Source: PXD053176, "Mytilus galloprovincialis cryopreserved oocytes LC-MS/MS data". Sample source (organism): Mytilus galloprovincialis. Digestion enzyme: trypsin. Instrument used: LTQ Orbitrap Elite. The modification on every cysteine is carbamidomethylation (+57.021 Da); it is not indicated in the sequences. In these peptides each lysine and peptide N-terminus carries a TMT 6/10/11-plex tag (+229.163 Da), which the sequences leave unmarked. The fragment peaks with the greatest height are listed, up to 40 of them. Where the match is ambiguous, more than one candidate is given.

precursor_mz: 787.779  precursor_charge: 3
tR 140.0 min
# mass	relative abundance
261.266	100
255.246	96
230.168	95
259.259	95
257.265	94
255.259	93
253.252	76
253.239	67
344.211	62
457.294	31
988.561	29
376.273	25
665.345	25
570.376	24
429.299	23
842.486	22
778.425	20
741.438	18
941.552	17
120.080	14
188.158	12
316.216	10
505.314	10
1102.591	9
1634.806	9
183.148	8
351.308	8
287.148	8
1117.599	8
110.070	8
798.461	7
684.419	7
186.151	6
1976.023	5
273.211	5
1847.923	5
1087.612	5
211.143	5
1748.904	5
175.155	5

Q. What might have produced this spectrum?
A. NILNGTVFREPILCEK - 0.99

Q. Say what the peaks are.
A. tag ion 230.17; b1+ 344.21; b2+ 457.29; y6+ 988.56; y1+ 376.27; y3+ 665.35; b3+ 570.38; a2+ 429.30; b6+ 842.49; y4+ 778.43; b5+ 741.44; b7+ 941.55; Imm-F 120.08; a1+ 316.22; y2+ 505.31; y7+ 1117.60; b4+ 684.42

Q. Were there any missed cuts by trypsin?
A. The count is 1, after R9.

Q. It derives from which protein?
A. Isocitrate dehydrogenase [NADP] (I1VYX6), residues 139 to 154 (other genes whose proteins hold it: 3).